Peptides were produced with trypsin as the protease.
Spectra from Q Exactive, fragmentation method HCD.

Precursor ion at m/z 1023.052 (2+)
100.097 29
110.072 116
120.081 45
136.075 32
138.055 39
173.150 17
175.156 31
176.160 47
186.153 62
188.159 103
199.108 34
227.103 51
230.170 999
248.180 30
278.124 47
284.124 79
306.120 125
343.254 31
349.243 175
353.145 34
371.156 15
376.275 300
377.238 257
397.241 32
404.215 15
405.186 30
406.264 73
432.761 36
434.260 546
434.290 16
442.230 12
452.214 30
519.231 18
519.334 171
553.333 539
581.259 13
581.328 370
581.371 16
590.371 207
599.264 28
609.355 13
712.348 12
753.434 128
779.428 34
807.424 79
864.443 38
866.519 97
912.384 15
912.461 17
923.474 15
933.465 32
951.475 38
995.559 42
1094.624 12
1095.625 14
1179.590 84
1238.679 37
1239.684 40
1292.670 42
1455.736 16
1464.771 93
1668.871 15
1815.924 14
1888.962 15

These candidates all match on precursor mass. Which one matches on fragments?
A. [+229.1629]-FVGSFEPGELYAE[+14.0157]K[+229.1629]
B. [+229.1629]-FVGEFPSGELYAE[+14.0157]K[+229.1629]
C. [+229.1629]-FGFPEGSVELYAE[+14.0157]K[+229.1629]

(C)

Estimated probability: 0.90
Matched peaks: 120.081 [imm. F], 136.075 [imm. Y], 199.108 [internal PE-CO], 227.103 [internal PE], 230.170 [intact tag], 284.124 [internal PEG], 349.243 [a(1)], 371.156 [internal PEGS], 376.275 [y(1)], 377.238 [b(1)], 406.264 [a(2)], 434.260 [b(2)], 519.334 [y(2)], 553.333 [a(3)], 581.328 [b(3)], 590.371 [y(3)], 599.264 [internal PEGSVE], 753.434 [y(4)], 779.428 [a(5)], 807.424 [b(5)], 864.443 [b(6)], 866.519 [y(5)], 933.465 [b(7)-H2O], 951.475 [b(7)], 995.559 [y(6)], 1094.624 [y(7)], 1095.625 [y(7) 13C], 1179.590 [b(9)], 1238.679 [y(9)], 1239.684 [y(9) 13C], 1292.670 [b(10)], 1455.736 [b(11)], 1464.771 [y(11)], 1668.871 [y(13)]